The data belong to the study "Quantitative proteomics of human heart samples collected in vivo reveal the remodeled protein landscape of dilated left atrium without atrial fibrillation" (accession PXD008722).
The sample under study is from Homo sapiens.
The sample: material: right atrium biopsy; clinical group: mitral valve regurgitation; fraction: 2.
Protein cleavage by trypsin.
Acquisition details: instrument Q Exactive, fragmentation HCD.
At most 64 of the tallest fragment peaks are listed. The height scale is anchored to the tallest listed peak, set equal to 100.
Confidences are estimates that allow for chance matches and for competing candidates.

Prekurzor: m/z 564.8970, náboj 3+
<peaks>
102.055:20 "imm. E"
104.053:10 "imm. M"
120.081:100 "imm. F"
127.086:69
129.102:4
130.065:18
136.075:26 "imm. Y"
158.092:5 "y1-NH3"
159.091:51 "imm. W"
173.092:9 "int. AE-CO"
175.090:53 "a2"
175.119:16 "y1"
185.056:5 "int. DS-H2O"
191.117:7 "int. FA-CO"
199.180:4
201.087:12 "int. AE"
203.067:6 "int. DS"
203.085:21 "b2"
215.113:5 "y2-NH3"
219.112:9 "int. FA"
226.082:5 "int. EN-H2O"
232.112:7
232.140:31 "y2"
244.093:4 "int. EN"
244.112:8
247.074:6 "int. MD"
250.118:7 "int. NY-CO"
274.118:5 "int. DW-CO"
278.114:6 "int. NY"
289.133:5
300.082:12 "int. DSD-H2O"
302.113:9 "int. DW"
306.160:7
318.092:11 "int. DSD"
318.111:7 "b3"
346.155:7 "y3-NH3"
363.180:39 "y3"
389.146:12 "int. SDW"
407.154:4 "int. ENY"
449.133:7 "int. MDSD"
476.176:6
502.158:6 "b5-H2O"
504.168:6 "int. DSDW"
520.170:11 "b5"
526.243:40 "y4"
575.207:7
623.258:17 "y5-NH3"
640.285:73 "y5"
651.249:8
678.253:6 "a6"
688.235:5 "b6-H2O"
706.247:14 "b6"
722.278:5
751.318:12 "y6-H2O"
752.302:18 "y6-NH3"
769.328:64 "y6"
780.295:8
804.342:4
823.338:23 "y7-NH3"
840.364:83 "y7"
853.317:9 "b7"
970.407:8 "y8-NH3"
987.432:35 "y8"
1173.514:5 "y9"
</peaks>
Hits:
1. AMDSDWFAENYMGR: 99%
Formula: C73H101N19O24S2 | Mass error: -1.0 ppm | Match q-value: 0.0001 | Taxon: Homo sapiens